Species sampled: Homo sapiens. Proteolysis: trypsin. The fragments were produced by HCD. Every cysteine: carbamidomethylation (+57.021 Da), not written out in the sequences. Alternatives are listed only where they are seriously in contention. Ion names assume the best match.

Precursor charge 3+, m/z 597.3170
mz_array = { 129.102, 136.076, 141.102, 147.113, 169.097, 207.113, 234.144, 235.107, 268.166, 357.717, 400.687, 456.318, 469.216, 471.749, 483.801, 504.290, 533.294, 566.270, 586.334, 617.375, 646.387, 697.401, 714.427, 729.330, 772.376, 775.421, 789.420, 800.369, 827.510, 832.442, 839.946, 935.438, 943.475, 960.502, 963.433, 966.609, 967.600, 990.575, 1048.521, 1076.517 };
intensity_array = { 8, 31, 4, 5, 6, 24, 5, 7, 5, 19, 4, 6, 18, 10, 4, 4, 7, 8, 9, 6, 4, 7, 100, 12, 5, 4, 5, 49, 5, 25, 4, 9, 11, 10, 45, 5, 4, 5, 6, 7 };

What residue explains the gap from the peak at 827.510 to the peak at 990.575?
Gap 163.065: tyrosine (Y), residue mass 163.063.

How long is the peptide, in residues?
15 amino acid residues.

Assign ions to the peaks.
[(147.113, "y(1)"), (234.144, "y(2)"), (504.290, "y(4)"), (617.375, "y(5)"), (714.427, "y(6)"), (357.717, "y(6) 2+"), (827.510, "y(7)"), (990.575, "y(8)"), (469.216, "b(4)"), (566.270, "b(5)"), (729.330, "b(6)"), (800.369, "b(7)"), (400.687, "b(7) 2+"), (963.433, "b(8)"), (1076.517, "b(9)"), (129.102, "y(1)-H2O"), (697.401, "y(6)-NH3"), (772.376, "a(7)"), (935.438, "a(8)"), (1048.521, "a(9)"), (136.076, "immonium Y")]

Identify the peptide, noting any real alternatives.
[Carbamyl]-GRPDPYAYIPLNRSK (secure, 99%)
Likely co-fragmented peptide: SFQGEIDALSK, charge 2, m/z 597.80; its peaks: b(2) 235.107, y(5) 533.294, y(7) 775.421, y(8) 832.442, y(9) 960.502